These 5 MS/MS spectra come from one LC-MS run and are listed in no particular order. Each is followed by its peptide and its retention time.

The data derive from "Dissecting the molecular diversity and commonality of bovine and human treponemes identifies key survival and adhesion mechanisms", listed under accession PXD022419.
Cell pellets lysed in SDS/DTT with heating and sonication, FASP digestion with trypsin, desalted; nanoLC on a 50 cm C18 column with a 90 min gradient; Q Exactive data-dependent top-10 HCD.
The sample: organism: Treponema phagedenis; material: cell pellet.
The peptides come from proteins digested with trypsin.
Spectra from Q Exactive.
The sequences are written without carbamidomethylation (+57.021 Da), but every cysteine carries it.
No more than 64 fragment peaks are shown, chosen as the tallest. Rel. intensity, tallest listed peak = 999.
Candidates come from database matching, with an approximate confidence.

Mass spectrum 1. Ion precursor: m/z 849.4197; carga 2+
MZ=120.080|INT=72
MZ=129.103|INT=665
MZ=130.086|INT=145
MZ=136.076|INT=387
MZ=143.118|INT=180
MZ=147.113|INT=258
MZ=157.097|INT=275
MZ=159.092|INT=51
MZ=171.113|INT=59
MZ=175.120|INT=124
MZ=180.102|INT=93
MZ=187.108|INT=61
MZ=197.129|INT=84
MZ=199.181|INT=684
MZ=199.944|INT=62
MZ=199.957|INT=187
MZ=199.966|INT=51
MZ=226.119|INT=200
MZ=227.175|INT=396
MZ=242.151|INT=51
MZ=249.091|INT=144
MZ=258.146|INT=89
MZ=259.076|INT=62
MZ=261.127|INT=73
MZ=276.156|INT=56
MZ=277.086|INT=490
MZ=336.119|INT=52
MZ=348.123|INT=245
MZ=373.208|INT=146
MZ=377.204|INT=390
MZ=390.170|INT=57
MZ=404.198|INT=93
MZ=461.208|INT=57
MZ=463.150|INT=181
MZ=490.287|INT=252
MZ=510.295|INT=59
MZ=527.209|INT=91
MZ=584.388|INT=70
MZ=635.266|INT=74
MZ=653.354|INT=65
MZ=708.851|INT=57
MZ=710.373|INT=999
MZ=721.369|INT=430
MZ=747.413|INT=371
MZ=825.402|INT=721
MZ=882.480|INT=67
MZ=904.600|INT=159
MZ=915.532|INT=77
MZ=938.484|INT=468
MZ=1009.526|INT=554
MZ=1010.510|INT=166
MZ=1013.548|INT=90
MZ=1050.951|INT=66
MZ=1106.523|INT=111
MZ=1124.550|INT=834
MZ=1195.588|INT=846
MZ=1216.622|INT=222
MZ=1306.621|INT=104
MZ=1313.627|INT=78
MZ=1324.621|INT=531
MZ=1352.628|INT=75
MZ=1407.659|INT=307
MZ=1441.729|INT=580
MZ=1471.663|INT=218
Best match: LIM(ox)EADALDGYLTEK
Conf.: high
Not ruled out: none
Peak assignments:
MZ=120.080|INT=72 = unknown
MZ=129.103|INT=665 = y(1)-H2O
MZ=130.086|INT=145 = y(1)-NH3
MZ=136.076|INT=387 = Imm-Y
MZ=143.118|INT=180 = unknown
MZ=147.113|INT=258 = y(1)
MZ=157.097|INT=275 = unknown
MZ=159.092|INT=51 = unknown
MZ=171.113|INT=59 = unknown
MZ=175.120|INT=124 = unknown
MZ=180.102|INT=93 = unknown
MZ=187.108|INT=61 = unknown
MZ=197.129|INT=84 = unknown
MZ=199.181|INT=684 = a(2)
MZ=199.944|INT=62 = unknown
MZ=199.957|INT=187 = unknown
MZ=199.966|INT=51 = unknown
MZ=226.119|INT=200 = unknown
MZ=227.175|INT=396 = b(2)
MZ=242.151|INT=51 = unknown
MZ=249.091|INT=144 = int(M(ox)E-CO)
MZ=258.146|INT=89 = y(2)-H2O
MZ=259.076|INT=62 = int(M(ox)E-H2O)
MZ=261.127|INT=73 = int(IM(ox))
MZ=276.156|INT=56 = y(2)
MZ=277.086|INT=490 = int(M(ox)E)
MZ=336.119|INT=52 = int(DGY)
MZ=348.123|INT=245 = int(M(ox)EA)
MZ=373.208|INT=146 = unknown
MZ=377.204|INT=390 = y(3)
MZ=390.170|INT=57 = int(IM(ox)E)
MZ=404.198|INT=93 = y(7)-H2O++
MZ=461.208|INT=57 = int(IM(ox)EA)
MZ=463.150|INT=181 = int(M(ox)EAD)
MZ=490.287|INT=252 = y(4)
MZ=510.295|INT=59 = b(5)-CH4SO
MZ=527.209|INT=91 = unknown
MZ=584.388|INT=70 = unknown
MZ=635.266|INT=74 = unknown
MZ=653.354|INT=65 = y(5)
MZ=708.851|INT=57 = unknown
MZ=710.373|INT=999 = y(6)
MZ=721.369|INT=430 = unknown
MZ=747.413|INT=371 = unknown
MZ=825.402|INT=721 = y(7)
MZ=882.480|INT=67 = unknown
MZ=904.600|INT=159 = unknown
MZ=915.532|INT=77 = unknown
MZ=938.484|INT=468 = y(8)
MZ=1009.526|INT=554 = y(9)
MZ=1010.510|INT=166 = unknown
MZ=1013.548|INT=90 = unknown
MZ=1050.951|INT=66 = unknown
MZ=1106.523|INT=111 = unknown
MZ=1124.550|INT=834 = y(10)
MZ=1195.588|INT=846 = y(11)
MZ=1216.622|INT=222 = unknown
MZ=1306.621|INT=104 = y(12)-H2O
MZ=1313.627|INT=78 = unknown
MZ=1324.621|INT=531 = y(12)
MZ=1352.628|INT=75 = unknown
MZ=1407.659|INT=307 = y(13)-CH4SO
MZ=1441.729|INT=580 = unknown
MZ=1471.663|INT=218 = y(13)
Elution time: 58.9 minutes

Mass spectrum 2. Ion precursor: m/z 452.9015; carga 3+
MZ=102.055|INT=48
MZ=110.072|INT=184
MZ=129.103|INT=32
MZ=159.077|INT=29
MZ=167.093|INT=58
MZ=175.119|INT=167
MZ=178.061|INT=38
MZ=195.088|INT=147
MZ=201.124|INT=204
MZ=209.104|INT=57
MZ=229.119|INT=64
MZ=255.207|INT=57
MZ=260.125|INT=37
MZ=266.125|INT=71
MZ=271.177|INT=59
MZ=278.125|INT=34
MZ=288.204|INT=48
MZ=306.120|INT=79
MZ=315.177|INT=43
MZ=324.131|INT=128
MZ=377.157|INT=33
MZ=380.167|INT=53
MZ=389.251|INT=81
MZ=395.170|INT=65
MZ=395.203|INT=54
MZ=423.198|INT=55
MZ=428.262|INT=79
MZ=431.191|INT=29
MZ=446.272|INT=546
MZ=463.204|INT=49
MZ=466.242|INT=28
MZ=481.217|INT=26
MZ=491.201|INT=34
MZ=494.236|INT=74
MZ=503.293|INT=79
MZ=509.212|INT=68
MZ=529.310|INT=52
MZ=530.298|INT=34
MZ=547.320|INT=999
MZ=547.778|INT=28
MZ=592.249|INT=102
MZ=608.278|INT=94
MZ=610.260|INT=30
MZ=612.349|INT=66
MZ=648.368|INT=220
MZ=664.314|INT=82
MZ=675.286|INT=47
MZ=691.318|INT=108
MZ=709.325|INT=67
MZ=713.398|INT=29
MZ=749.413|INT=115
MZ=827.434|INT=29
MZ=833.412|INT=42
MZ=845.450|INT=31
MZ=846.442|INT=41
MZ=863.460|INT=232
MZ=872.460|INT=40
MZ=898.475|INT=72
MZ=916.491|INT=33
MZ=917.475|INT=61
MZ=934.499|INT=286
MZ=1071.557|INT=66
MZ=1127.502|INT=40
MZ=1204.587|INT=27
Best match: VEGHANTTTGTLR
Conf.: high
Not ruled out: none
Peak assignments:
MZ=102.055|INT=48 = Imm-E
MZ=110.072|INT=184 = Imm-H
MZ=129.103|INT=32 = unknown
MZ=159.077|INT=29 = int(TG)
MZ=167.093|INT=58 = int(GH-CO)
MZ=175.119|INT=167 = y(1)
MZ=178.061|INT=38 = unknown
MZ=195.088|INT=147 = int(GH)
MZ=201.124|INT=204 = a(2)
MZ=209.104|INT=57 = int(HA)
MZ=229.119|INT=64 = b(2)
MZ=255.207|INT=57 = unknown
MZ=260.125|INT=37 = int(TTG)
MZ=266.125|INT=71 = int(GHA)
MZ=271.177|INT=59 = y(2)-NH3
MZ=278.125|INT=34 = unknown
MZ=288.204|INT=48 = y(2)
MZ=306.120|INT=79 = int(EGH-H2O)
MZ=315.177|INT=43 = unknown
MZ=324.131|INT=128 = int(EGH)
MZ=377.157|INT=33 = unknown
MZ=380.167|INT=53 = int(GHAN)
MZ=389.251|INT=81 = y(3)
MZ=395.170|INT=65 = int(EGHA)
MZ=395.203|INT=54 = a(4)
MZ=423.198|INT=55 = b(4)
MZ=428.262|INT=79 = y(4)-H2O
MZ=431.191|INT=29 = unknown
MZ=446.272|INT=546 = y(4)
MZ=463.204|INT=49 = unknown
MZ=466.242|INT=28 = a(5)
MZ=481.217|INT=26 = unknown
MZ=491.201|INT=34 = unknown
MZ=494.236|INT=74 = b(5)
MZ=503.293|INT=79 = unknown
MZ=509.212|INT=68 = unknown
MZ=529.310|INT=52 = y(5)-H2O
MZ=530.298|INT=34 = y(5)-NH3
MZ=547.320|INT=999 = y(5)
MZ=547.778|INT=28 = unknown
MZ=592.249|INT=102 = unknown
MZ=608.278|INT=94 = b(6)
MZ=610.260|INT=30 = unknown
MZ=612.349|INT=66 = unknown
MZ=648.368|INT=220 = y(6)
MZ=664.314|INT=82 = unknown
MZ=675.286|INT=47 = unknown
MZ=691.318|INT=108 = b(7)-H2O
MZ=709.325|INT=67 = b(7)
MZ=713.398|INT=29 = unknown
MZ=749.413|INT=115 = y(7)
MZ=827.434|INT=29 = unknown
MZ=833.412|INT=42 = unknown
MZ=845.450|INT=31 = y(8)-H2O
MZ=846.442|INT=41 = unknown
MZ=863.460|INT=232 = y(8)
MZ=872.460|INT=40 = unknown
MZ=898.475|INT=72 = unknown
MZ=916.491|INT=33 = y(9)-H2O
MZ=917.475|INT=61 = y(9)-NH3
MZ=934.499|INT=286 = y(9)
MZ=1071.557|INT=66 = y(10)
MZ=1127.502|INT=40 = unknown
MZ=1204.587|INT=27 = unknown
Elution time: 17.9 minutes

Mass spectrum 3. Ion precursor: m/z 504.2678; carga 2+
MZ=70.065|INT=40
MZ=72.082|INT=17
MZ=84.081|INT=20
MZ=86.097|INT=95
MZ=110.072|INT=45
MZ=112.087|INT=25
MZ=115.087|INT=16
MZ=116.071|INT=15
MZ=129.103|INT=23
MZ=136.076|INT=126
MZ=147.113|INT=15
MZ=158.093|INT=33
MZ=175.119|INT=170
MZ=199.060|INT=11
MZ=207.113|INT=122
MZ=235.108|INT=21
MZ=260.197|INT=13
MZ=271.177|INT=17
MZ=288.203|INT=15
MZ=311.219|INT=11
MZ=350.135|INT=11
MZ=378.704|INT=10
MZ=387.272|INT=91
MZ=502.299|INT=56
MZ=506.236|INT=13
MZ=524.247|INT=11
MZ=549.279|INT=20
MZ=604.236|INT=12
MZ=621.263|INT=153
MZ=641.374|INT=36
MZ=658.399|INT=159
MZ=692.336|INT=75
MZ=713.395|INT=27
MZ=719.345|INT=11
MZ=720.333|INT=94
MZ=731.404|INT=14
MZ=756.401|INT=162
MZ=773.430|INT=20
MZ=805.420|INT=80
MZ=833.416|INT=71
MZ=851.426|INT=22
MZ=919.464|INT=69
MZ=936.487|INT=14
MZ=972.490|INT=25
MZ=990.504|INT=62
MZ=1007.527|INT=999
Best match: AYDRDVLR
Conf.: high
Not ruled out: none
Peak assignments:
MZ=70.065|INT=40 = unknown
MZ=72.082|INT=17 = Imm-V
MZ=84.081|INT=20 = unknown
MZ=86.097|INT=95 = Imm-L/I
MZ=110.072|INT=45 = unknown
MZ=112.087|INT=25 = Imm-R-NH3
MZ=115.087|INT=16 = unknown
MZ=116.071|INT=15 = unknown
MZ=129.103|INT=23 = unknown
MZ=136.076|INT=126 = Imm-Y
MZ=147.113|INT=15 = unknown
MZ=158.093|INT=33 = y(1)-NH3
MZ=175.119|INT=170 = y(1)
MZ=199.060|INT=11 = unknown
MZ=207.113|INT=122 = a(2)
MZ=235.108|INT=21 = b(2)
MZ=260.197|INT=13 = unknown
MZ=271.177|INT=17 = y(2)-NH3
MZ=288.203|INT=15 = y(2)
MZ=311.219|INT=11 = unknown
MZ=350.135|INT=11 = b(3)
MZ=378.704|INT=10 = y(6)-NH3++
MZ=387.272|INT=91 = y(3)
MZ=502.299|INT=56 = y(4)
MZ=506.236|INT=13 = b(4)
MZ=524.247|INT=11 = unknown
MZ=549.279|INT=20 = unknown
MZ=604.236|INT=12 = b(5)-NH3
MZ=621.263|INT=153 = b(5)
MZ=641.374|INT=36 = y(5)-NH3
MZ=658.399|INT=159 = y(5)
MZ=692.336|INT=75 = a(6)
MZ=713.395|INT=27 = unknown
MZ=719.345|INT=11 = unknown
MZ=720.333|INT=94 = b(6)
MZ=731.404|INT=14 = unknown
MZ=756.401|INT=162 = y(6)-NH3
MZ=773.430|INT=20 = y(6)
MZ=805.420|INT=80 = a(7)
MZ=833.416|INT=71 = b(7)
MZ=851.426|INT=22 = unknown
MZ=919.464|INT=69 = y(7)-NH3
MZ=936.487|INT=14 = y(7)
MZ=972.490|INT=25 = unknown
MZ=990.504|INT=62 = unknown
MZ=1007.527|INT=999 = p
Elution time: 25.2 minutes

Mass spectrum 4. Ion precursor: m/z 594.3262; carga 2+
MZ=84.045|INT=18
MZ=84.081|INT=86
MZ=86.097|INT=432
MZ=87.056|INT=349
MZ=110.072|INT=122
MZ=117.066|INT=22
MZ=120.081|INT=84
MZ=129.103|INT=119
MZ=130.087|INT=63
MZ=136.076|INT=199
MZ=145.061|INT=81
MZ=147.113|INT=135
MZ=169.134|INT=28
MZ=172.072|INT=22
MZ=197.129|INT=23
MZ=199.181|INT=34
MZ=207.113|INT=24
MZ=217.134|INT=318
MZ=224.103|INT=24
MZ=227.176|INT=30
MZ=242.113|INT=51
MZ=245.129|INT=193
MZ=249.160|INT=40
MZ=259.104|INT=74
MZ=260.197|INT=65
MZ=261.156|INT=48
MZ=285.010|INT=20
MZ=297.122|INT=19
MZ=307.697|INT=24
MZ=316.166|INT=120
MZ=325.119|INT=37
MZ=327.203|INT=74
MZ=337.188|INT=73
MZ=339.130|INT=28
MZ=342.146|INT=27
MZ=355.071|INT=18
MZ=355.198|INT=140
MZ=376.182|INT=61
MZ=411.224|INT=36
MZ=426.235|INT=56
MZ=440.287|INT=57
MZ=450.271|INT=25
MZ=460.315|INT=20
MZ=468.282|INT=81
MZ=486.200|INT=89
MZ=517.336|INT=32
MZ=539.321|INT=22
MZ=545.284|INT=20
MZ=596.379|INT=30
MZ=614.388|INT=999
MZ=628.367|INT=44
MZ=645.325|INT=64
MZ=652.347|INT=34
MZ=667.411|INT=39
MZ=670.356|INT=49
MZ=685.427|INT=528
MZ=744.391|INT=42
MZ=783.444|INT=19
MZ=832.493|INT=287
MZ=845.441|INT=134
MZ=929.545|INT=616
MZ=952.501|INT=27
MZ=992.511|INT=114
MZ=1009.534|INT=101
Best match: SGNPFAPGSIIK
Conf.: high
Not ruled out: none
Peak assignments:
MZ=84.045|INT=18 = unknown
MZ=84.081|INT=86 = Imm-K-NH3
MZ=86.097|INT=432 = Imm-L/I
MZ=87.056|INT=349 = Imm-N
MZ=110.072|INT=122 = unknown
MZ=117.066|INT=22 = a(2)
MZ=120.081|INT=84 = Imm-F
MZ=129.103|INT=119 = y(1)-H2O
MZ=130.087|INT=63 = y(1)-NH3
MZ=136.076|INT=199 = unknown
MZ=145.061|INT=81 = b(2)
MZ=147.113|INT=135 = y(1)
MZ=169.134|INT=28 = unknown
MZ=172.072|INT=22 = int(GN)
MZ=197.129|INT=23 = unknown
MZ=199.181|INT=34 = int(II-CO)
MZ=207.113|INT=24 = unknown
MZ=217.134|INT=318 = int(PF-CO)
MZ=224.103|INT=24 = int(PGS-H2O)
MZ=227.176|INT=30 = int(II)
MZ=242.113|INT=51 = int(PGS)
MZ=245.129|INT=193 = int(PF)
MZ=249.160|INT=40 = unknown
MZ=259.104|INT=74 = b(3)
MZ=260.197|INT=65 = y(2)
MZ=261.156|INT=48 = unknown
MZ=285.010|INT=20 = unknown
MZ=297.122|INT=19 = unknown
MZ=307.697|INT=24 = y(6)++
MZ=316.166|INT=120 = int(PFA)
MZ=325.119|INT=37 = unknown
MZ=327.203|INT=74 = unknown
MZ=337.188|INT=73 = unknown
MZ=339.130|INT=28 = b(4)-NH3
MZ=342.146|INT=27 = unknown
MZ=355.071|INT=18 = unknown
MZ=355.198|INT=140 = int(PGSI)
MZ=376.182|INT=61 = unknown
MZ=411.224|INT=36 = unknown
MZ=426.235|INT=56 = unknown
MZ=440.287|INT=57 = unknown
MZ=450.271|INT=25 = unknown
MZ=460.315|INT=20 = y(4)
MZ=468.282|INT=81 = int(PGSII)
MZ=486.200|INT=89 = b(5)-NH3
MZ=517.336|INT=32 = y(5)
MZ=539.321|INT=22 = unknown
MZ=545.284|INT=20 = unknown
MZ=596.379|INT=30 = y(6)-H2O
MZ=614.388|INT=999 = y(6)
MZ=628.367|INT=44 = unknown
MZ=645.325|INT=64 = unknown
MZ=652.347|INT=34 = unknown
MZ=667.411|INT=39 = y(7)-H2O
MZ=670.356|INT=49 = unknown
MZ=685.427|INT=528 = y(7)
MZ=744.391|INT=42 = unknown
MZ=783.444|INT=19 = unknown
MZ=832.493|INT=287 = y(8)
MZ=845.441|INT=134 = unknown
MZ=929.545|INT=616 = y(9)
MZ=952.501|INT=27 = unknown
MZ=992.511|INT=114 = unknown
MZ=1009.534|INT=101 = unknown
Elution time: 49.3 minutes

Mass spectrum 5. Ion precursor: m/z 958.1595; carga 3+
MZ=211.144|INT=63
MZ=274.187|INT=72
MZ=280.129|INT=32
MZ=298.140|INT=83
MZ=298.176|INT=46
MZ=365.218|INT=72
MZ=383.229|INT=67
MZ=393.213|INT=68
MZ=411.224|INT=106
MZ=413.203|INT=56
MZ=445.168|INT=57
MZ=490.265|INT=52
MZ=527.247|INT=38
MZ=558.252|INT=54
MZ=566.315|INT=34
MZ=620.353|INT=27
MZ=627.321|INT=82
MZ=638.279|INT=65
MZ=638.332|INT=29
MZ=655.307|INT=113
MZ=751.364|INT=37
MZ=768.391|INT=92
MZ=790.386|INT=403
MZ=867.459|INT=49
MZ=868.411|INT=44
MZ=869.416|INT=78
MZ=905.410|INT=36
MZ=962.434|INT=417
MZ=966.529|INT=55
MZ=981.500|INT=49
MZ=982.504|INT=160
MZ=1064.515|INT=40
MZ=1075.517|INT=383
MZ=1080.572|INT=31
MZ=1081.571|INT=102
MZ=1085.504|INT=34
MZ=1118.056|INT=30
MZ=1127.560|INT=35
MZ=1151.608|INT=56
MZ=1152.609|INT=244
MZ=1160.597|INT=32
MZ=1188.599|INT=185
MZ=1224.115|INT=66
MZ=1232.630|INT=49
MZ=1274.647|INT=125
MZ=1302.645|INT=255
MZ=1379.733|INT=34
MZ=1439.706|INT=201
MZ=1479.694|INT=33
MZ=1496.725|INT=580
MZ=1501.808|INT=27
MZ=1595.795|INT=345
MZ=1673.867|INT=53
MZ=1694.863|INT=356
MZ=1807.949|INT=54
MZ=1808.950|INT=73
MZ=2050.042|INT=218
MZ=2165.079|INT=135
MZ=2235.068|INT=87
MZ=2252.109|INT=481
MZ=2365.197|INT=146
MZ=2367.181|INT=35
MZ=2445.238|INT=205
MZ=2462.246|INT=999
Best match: (pyro)-QVSLPLSDNQIVVGHNIIGDYHSEVR
Conf.: high
Not ruled out: none
Peak assignments:
MZ=211.144|INT=63 = int(LP)
MZ=274.187|INT=72 = y(2)
MZ=280.129|INT=32 = b(3)-H2O
MZ=298.140|INT=83 = b(3)
MZ=298.176|INT=46 = int(SLP)
MZ=365.218|INT=72 = unknown
MZ=383.229|INT=67 = a(4)
MZ=393.213|INT=68 = b(4)-H2O
MZ=411.224|INT=106 = b(4)
MZ=413.203|INT=56 = int(PLSD)
MZ=445.168|INT=57 = int(SDNQ)
MZ=490.265|INT=52 = y(4)
MZ=527.247|INT=38 = int(PLSDN)
MZ=558.252|INT=54 = unknown
MZ=566.315|INT=34 = unknown
MZ=620.353|INT=27 = unknown
MZ=627.321|INT=82 = y(5)
MZ=638.279|INT=65 = unknown
MZ=638.332|INT=29 = unknown
MZ=655.307|INT=113 = int(PLSDNQ)
MZ=751.364|INT=37 = unknown
MZ=768.391|INT=92 = unknown
MZ=790.386|INT=403 = y(6)
MZ=867.459|INT=49 = unknown
MZ=868.411|INT=44 = unknown
MZ=869.416|INT=78 = unknown
MZ=905.410|INT=36 = y(7)
MZ=962.434|INT=417 = y(8)
MZ=966.529|INT=55 = unknown
MZ=981.500|INT=49 = unknown
MZ=982.504|INT=160 = unknown
MZ=1064.515|INT=40 = unknown
MZ=1075.517|INT=383 = y(9)
MZ=1080.572|INT=31 = unknown
MZ=1081.571|INT=102 = unknown
MZ=1085.504|INT=34 = unknown
MZ=1118.056|INT=30 = unknown
MZ=1127.560|INT=35 = unknown
MZ=1151.608|INT=56 = unknown
MZ=1152.609|INT=244 = unknown
MZ=1160.597|INT=32 = b(11)-H2O
MZ=1188.599|INT=185 = y(10)
MZ=1224.115|INT=66 = unknown
MZ=1232.630|INT=49 = unknown
MZ=1274.647|INT=125 = unknown
MZ=1302.645|INT=255 = y(11)
MZ=1379.733|INT=34 = unknown
MZ=1439.706|INT=201 = y(12)
MZ=1479.694|INT=33 = y(13)-NH3
MZ=1496.725|INT=580 = y(13)
MZ=1501.808|INT=27 = unknown
MZ=1595.795|INT=345 = y(14)
MZ=1673.867|INT=53 = unknown
MZ=1694.863|INT=356 = y(15)
MZ=1807.949|INT=54 = y(16)
MZ=1808.950|INT=73 = y(16) isotope
MZ=2050.042|INT=218 = y(18)
MZ=2165.079|INT=135 = y(19)
MZ=2235.068|INT=87 = y(20)-NH3
MZ=2252.109|INT=481 = y(20)
MZ=2365.197|INT=146 = y(21)
MZ=2367.181|INT=35 = unknown
MZ=2445.238|INT=205 = y(22)-NH3
MZ=2462.246|INT=999 = y(22)
Another precursor seems to contribute: AYGEDNIAVLSTDFVGSR, charge 2, m/z 957.47; its peaks: y(8) 868.41, y(9) 981.50, y(10) 1080.57, y(11) 1151.61
Elution time: 65.0 minutes